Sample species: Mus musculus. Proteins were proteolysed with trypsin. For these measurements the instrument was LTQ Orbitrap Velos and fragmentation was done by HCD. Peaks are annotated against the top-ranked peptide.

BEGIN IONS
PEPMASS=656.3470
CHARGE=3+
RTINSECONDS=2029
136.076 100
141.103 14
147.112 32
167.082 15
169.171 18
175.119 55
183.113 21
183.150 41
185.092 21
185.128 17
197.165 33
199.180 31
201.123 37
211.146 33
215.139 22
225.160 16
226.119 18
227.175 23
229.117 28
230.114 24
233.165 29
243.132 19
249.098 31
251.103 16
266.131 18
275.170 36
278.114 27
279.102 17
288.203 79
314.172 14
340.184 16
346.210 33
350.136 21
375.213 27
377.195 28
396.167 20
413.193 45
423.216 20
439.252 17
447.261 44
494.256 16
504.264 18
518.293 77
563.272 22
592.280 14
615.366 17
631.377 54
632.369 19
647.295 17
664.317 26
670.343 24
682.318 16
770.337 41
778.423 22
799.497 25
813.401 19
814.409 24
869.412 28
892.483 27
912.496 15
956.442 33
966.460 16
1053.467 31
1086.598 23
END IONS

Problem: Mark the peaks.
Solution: 147.112 is y(1) +K, 275.170 is y(3) +GA, 346.210 is y(4) +A, 447.261 is y(5) +T, 518.293 is y(6) +A, 631.377 is y(7) +L, 892.483 is y(9) +NF, 670.343 is b(6), 813.401 is b(7) +E[Methyl], 912.496 is b(8) +V, 201.123 is y(2)-NH3, 183.113 is b(2)-NH3, 230.114 is internal TAG, 136.076 is Imm-Y

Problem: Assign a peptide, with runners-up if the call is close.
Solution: AKDINQE[Methyl]VYNFLATAGAK 90%